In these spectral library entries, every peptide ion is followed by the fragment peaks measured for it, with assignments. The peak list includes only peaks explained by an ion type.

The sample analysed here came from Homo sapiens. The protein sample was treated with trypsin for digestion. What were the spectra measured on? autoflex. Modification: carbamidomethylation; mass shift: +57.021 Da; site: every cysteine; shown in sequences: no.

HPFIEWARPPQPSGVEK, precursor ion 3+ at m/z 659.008
235.117	76	b2
245.126	43	PF internal
316.126	46	EW internal
358.210	46	PFI internal
364.172	70	b3-H2O
469.753	31	y9++
583.324	29	y11++
613.322	251	y16+++
616.331	80	y6
624.308	42	b5
653.005	999	prec-H2O+++
671.339	47	b11-H2O++
676.363	27	y12++
680.347	36	b11++
680.845	36	b11++ isotope
740.880	62	y13++
791.891	49	b14-H2O++
792.401	59	b14-NH3++
797.421	175	y14++
800.907	144	b14++
841.433	46	y8
841.935	67	b15-NH3++
850.437	58	b15++
861.946	33	y15-H2O++
870.952	179	y15++
905.951	145	b16-H2O++
914.959	52	b16++
915.461	82	b16++ isotope
919.483	321	y16++
938.496	121	y9
1094.594	26	y10
Reliability: very strong, 99%

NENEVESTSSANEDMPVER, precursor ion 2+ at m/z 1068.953
304.157	322	y2
500.277	829	y4
586.245	300	b5
715.289	236	b6
728.322	187	y6-H2O
746.340	348	y6
802.316	383	b7
817.335	374	y15-NH3++
886.338	219	b8-NH3
903.361	184	b8
972.377	184	b9-H2O
1059.936	467	prec-H2O++
1147.492	251	y10
1234.533	999	y11
1335.587	173	y12
1506.571	239	b14
1551.661	173	y14
Reliability: very strong, 99%